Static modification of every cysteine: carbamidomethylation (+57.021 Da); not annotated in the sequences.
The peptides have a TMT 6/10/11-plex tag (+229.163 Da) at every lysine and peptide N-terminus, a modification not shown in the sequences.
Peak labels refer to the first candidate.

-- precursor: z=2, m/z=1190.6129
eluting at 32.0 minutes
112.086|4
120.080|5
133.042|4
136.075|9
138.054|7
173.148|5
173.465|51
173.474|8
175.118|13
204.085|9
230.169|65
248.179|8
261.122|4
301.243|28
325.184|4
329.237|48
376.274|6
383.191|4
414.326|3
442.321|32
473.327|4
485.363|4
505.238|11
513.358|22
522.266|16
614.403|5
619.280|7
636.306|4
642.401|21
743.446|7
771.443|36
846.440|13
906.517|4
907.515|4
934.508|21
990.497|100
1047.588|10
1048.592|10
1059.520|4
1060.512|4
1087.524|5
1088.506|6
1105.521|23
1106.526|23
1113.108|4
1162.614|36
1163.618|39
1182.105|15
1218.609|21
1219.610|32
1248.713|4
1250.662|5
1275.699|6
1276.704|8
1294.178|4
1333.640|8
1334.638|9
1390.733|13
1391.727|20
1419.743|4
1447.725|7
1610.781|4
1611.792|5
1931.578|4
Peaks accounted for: y1 +R = 175.118; y4 +PYS = 522.266; y5 +N = 636.306; y7 +PI = 846.440; y9 +GS = 990.497; y10 +N(+0.98) = 1105.521; y11 +I = 1218.609; y12 +D = 1333.640; b1 +V = 329.237; b2 +L = 442.321; b3 +A = 513.358; b4 +E = 642.401; b5 +E = 771.443; b6 +Y = 934.508; b7 +L = 1047.588; b8 +D = 1162.614; b9 +I = 1275.699; b10 +N(+0.98) = 1390.733; y4-NH3 = 505.238; y5-NH3 = 619.280; y10-NH3 = 1088.506; a1 = 301.243; a2 = 414.326; a3 = 485.363; a4 = 614.403; a5 = 743.446; prec-NH3^2 = 1182.105; internal PY = 261.122; internal PIN = 325.184; imm(R-NH3) = 112.086; imm(Y) = 136.075; tag ion = 230.169; b7+i = 1048.592; y10+i = 1106.526; b8+i = 1163.618; b9+i = 1276.704; y12+i = 1334.638; b10+i = 1391.727
Top hit: VLAEEYLDIN(+0.98)GSPINPYSR
Reliability: 0.99
PTMs: deamidation on N10
Chemical formula: C104[13C]4H167N24[15N]O35
Mass error: -2.0 ppm
Cleavages seen: 14 of 18
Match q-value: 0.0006
Organism: Chaetomium thermophilum
Order taken from the database: G11-S12, P13-I14, P16-S18

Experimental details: The sample was taken from Thermochaetoides thermophila. Peptides were produced with trypsin as the protease. Instrument = Q Exactive Plus; fragmentation = HCD.